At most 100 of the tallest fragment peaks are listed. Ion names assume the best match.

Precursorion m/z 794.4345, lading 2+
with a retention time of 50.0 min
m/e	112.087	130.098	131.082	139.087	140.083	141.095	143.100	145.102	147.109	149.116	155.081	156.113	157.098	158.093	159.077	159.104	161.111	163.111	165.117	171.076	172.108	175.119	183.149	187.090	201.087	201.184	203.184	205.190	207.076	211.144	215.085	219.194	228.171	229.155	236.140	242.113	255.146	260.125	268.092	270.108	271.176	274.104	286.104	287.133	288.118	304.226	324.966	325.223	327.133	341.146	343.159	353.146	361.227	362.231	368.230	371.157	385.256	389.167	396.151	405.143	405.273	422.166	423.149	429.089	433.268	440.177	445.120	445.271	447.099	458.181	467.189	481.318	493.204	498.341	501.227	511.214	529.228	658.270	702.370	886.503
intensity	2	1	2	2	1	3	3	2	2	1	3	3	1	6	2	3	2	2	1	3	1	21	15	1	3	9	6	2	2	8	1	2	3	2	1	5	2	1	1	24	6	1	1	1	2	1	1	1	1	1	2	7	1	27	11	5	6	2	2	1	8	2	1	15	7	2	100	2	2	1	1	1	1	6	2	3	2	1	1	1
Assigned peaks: 175.12 y1; 385.26 y3; 498.34 y4; 886.50 y8; 362.23 b1; 433.27 b2; 702.37 b5; 158.09 y1-NH3; 271.18 y2-NH3; 368.23 y3-NH3; 481.32 y4-NH3; 405.27 a2; 242.11 internal-TSA-H2O; 260.13 internal-TSA; 270.11 internal-PGD; 274.10 internal-GDT; 288.12 internal-SAE; 341.15 internal-APGD; 371.16 internal-PGDT; 389.17 internal-TSAE; 529.23 internal-PGDTSA; 112.09 imm. R-NH3
Proposed peptide: [iTRAQ8plex]-GAPGDTSAELPLR - 0.99
Chemical formula: C61[13C]7H114N19[15N]O23 | Monoisotopic mass: 1586.8571 Da | Matched intensity: 37% | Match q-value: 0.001 | Protein: Alpha-ketoglutarate-dependent dioxygenase alkB homolog 3 (Alkbh3, Q5XIC8) | Residues whose order the peaks leave open: P3-D5, T6-E9, P11-L12

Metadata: The sample derives from Rattus rattus. Recorded for this sample: material: INS-1E insulinoma cells; strain: INS-1E. Proteins were subjected to digestion with trypsin. Instrument: LTQ Orbitrap Velos; fragmentation: HCD.